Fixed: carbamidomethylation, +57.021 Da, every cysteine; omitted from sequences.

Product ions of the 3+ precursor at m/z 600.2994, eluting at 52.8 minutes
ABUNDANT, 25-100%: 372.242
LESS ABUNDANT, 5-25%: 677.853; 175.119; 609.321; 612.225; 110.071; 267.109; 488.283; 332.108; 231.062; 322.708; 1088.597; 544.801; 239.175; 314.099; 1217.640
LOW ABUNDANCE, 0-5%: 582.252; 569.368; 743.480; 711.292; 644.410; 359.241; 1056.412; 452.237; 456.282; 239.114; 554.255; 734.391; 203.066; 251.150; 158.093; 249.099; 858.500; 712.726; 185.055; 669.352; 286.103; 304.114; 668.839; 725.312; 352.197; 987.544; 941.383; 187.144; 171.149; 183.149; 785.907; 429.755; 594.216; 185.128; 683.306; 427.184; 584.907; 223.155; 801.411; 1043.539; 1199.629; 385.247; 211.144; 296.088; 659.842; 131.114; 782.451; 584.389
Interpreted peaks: 110.071 -> imm H, 158.093 -> y1-NH3, 175.119 -> y1, 185.128 -> internal AI, 203.066 -> a2, 223.155 -> internal LH-CO, 231.062 -> b2, 239.114 -> internal HE-CO, 249.099 -> internal HE-H2O, 251.150 -> internal LH, 267.109 -> internal HE, 304.114 -> a3, 314.099 -> b3-H2O, 322.708 -> y5 2+, 332.108 -> b3, 352.197 -> internal TLH, 359.241 -> y3, 372.242 -> y6 2+, 385.247 -> internal VK[Dimethyl]E, 427.184 -> b4-H2O, 429.755 -> y7 2+, 456.282 -> internal VK[Dimethyl]EA, 488.283 -> y4, 544.801 -> y9 2+, 554.255 -> a5, 582.252 -> b5, 609.321 -> y10 2+, 644.410 -> y5, 677.853 -> y11 2+, 711.292 -> b6, 734.391 -> y12 2+, 743.480 -> y6, 858.500 -> y7, 941.383 -> b8, 987.544 -> y8, 1056.412 -> b9, 1088.597 -> y9, 1199.629 -> y10-H2O, 1217.640 -> y10
Ranking:
- DDTLHETEDVK[Dimethyl]EAIR (probable)
Modified residues: dimethylation on K11
Formula: C75H123N21O30
Calculated mass: 1797.8745 Da
Error: +1.1 ppm
Bond coverage: 12 of 14
Species: Mus musculus

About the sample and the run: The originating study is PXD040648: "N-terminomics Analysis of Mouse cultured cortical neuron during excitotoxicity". Sample organism: Mus musculus. The study asks which neuronal proteins are proteolytically processed during glutamate-induced excitotoxicity, using N-terminomics (TAILS) on cultured mouse cortical neurons. Untreated neurons and neurons treated with 100 µM glutamate, with or without 20 µM calpeptin, for 30 or 240 min were differentially dimethyl-labelled and combined 1:1, in three biological replicates. These runs appear to be fractions of a calpeptin plus glutamate, 240 min, replicate 3 mix. Sample details: strain: C57BL/6; material: primary cortical neurons (embryonic, 7 days in vitro); medium: neurobasal medium with B27; extract: N-terminal peptide enrichment (TAILS); fraction: fraction 2. For digestion, trypsin was used. Fragmentation was carried out by HCD, with LTQ Orbitrap as the instrument.